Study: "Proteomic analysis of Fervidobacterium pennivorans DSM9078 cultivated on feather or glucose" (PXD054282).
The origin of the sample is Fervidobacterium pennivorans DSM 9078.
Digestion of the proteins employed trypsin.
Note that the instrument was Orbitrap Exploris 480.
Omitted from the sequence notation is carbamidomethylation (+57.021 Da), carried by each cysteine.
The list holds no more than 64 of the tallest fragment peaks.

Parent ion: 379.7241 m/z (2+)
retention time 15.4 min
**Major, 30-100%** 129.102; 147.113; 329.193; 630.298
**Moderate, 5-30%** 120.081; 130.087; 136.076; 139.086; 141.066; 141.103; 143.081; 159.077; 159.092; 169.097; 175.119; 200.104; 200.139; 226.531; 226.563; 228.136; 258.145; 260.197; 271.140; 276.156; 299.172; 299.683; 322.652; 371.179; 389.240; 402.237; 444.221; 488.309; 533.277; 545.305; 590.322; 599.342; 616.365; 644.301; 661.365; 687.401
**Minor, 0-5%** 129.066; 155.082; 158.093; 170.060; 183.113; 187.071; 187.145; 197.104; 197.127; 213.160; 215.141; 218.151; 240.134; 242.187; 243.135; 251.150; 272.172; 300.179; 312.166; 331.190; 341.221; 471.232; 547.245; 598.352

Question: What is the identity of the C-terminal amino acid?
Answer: That is lysine (K).

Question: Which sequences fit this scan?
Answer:
1) AAQVIEK | high

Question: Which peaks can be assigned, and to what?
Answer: y1-H2O 129.102, y1-NH3 130.087, b2 143.081, y1 147.113, y2-H2O 258.145, b3 271.140, y2 276.156, internal AQV 299.172, y5-H2O++ 299.683, internal QVI 341.221, y3 389.240, y4 488.309, y5-H2O 598.352, y5-NH3 599.342, y5 616.365, y6 687.401

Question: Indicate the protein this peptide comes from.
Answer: Magnesium transporter MgtE intracellular domain-containing protein (Ferpe_0030, H9U9J9), residues 202 to 208.

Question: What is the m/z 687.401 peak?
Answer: Peak m/z 687.401 -> y6: the last 6 residues (AQVIEK), charge 1+.

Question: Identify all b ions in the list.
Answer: b2 and b3.

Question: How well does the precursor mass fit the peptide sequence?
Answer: Calculation gives m/z 379.7240, hence an error of +0.3 ppm.